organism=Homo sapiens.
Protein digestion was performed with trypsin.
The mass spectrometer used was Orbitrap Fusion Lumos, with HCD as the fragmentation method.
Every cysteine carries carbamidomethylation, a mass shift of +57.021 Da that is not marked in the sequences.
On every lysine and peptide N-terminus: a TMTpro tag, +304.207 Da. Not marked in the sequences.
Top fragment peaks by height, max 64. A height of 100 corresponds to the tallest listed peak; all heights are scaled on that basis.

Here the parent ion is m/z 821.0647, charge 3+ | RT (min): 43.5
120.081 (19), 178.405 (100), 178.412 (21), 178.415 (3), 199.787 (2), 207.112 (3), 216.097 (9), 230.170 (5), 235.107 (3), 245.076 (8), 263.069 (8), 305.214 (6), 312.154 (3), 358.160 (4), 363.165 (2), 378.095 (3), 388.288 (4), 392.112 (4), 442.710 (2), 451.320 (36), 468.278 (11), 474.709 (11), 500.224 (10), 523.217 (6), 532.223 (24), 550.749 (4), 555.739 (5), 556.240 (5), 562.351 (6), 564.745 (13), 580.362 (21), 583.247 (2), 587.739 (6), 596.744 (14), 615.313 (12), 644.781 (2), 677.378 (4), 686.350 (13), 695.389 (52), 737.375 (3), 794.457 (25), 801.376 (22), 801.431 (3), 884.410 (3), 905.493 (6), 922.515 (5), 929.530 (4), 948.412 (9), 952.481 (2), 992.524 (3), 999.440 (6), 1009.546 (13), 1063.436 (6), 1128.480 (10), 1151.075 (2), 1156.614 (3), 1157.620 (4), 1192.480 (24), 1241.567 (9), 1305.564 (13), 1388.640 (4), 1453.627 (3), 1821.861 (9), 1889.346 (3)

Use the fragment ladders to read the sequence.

The precursor ion at m/z 821.0647 carries charge 3+, so its neutral mass is 2460.172 Da.

The y series goes from the C-terminus, and its starting value is water plus a proton (19.018):
y1 451.320: +432.302 = K(+304.21)
y2 580.362: +129.042 = E
y3 695.389: +115.027 = D
y4 794.457: +99.068 = V
y5 922.515: +128.058 = Q
y6 1009.546: +87.031 = S
y7 1156.614: +147.068 = F
From the end of the y ladder to the whole peptide (MH+): 1304.57 = a gap, not read here

b ladder, read from the N-terminal end, beginning with a proton (1.007):
b1 468.278: +467.271 = Y with the terminal +304.21
b2 615.313: +147.035 = M(+15.99)
b3 686.350: +71.037 = A
b4 801.376: +115.026 = D
b5 948.412: +147.036 = M(+15.99)
b6 1063.436: +115.024 = D
b7 1192.480: +129.044 = E
b8 1305.564: +113.084 = L/I

The sequence assigned to this spectrum is YM(ox)ADM(ox)DELFSQVDEK, and its computed mass is 2460.169 Da. The mass differences alone cannot distinguish L from I.

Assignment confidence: 99%
Annotation: 451.320 = y1, 580.362 = y2, 695.389 = y3, 794.457 = y4, 922.515 = y5, 1009.546 = y6, 1156.614 = y7, 468.278 = b1, 615.313 = b2, 686.350 = b3, 801.376 = b4, 948.412 = b5, 1063.436 = b6, 1192.480 = b7, 1305.564 = b8, 562.351 = y2-H2O, 677.378 = y3-H2O, 905.493 = y5-NH3, 992.524 = y6-NH3, 737.375 = b4-CH4SO, 884.410 = b5-CH4SO, 999.440 = b6-CH4SO, 1128.480 = b7-CH4SO, 1241.567 = b8-CH4SO, 1388.640 = b9-CH4SO, 207.112 = int. FS-CO, 216.097 = int. SQ, 235.107 = int. FS, 245.076 = int. DE, 263.069 = int. DM(ox), 358.160 = int. DEL, 363.165 = int. FSQ, 378.095 = int. DM(ox)D, 392.112 = int. M(ox)DE, 120.081 = imm. F, 305.214 = tag ion, 1157.620 = y7 isotope